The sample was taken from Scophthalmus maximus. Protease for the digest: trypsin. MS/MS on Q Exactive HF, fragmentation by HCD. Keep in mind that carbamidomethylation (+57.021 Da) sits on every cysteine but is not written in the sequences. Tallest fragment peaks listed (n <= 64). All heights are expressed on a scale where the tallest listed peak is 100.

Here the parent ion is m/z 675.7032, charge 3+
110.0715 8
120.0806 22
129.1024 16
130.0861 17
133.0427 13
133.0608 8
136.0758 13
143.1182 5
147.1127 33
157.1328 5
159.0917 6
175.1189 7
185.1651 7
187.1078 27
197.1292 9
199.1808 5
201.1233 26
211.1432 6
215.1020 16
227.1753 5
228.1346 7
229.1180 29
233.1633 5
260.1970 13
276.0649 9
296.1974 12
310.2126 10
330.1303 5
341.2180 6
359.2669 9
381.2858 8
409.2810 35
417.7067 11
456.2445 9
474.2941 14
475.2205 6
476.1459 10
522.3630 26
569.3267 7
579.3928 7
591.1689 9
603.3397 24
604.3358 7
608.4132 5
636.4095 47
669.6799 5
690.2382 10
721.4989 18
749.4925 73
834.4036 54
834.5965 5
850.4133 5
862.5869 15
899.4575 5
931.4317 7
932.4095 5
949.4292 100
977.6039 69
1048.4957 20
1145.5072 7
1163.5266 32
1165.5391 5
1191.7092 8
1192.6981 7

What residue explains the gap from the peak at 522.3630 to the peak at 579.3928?
The interval measures 57.0298 and matches glycine (G), residue mass 57.0215.

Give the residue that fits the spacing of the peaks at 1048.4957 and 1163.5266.
The spacing of 115.0309 matches aspartate (D), whose residue mass is 115.0269.

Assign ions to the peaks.
y1 +K (147.1127), y2 +I (260.1970), y3 +V (359.2669), y4 +D (474.2941), y5 +E (603.3397), y7 +CA (834.4036), y7²⁺ (417.7067), y8 +D (949.4292), y8²⁺ (475.2205), y9 +V (1048.4957), y10 +D (1163.5266), b2 +LP (211.1432), b3 +V (310.2126), b4 +V (409.2810), b5 +I (522.3630), b6 +G (579.3928), b7 +G (636.4095), b8 +L (749.4925), b9 +L (862.5869), b10 +D (977.6039), b12 +VD (1191.7092), y1-H2O (129.1024), y1-NH3 (130.0861), y8-H2O (931.4317), y8-NH3 (932.4095), y10-H2O (1145.5072), y17-NH3²⁺ (899.4575), a4 (381.2858), a7 (608.4132), a8 (721.4989), internal DV-CO (187.1078), internal PV (197.1292), internal LL-CO (199.1808), internal LD-CO (201.1233), internal DV (215.1020), internal LL (227.1753), internal IGG (228.1346), internal LD (229.1180), internal DC (276.0649), internal PVV (296.1974), internal DVD (330.1303), internal IGGL (341.2180), internal DCAE (476.1459), imm(C(cam)) (133.0427)

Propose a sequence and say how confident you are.
  LPVVIGGLLDVDCAEDVIK	almost certain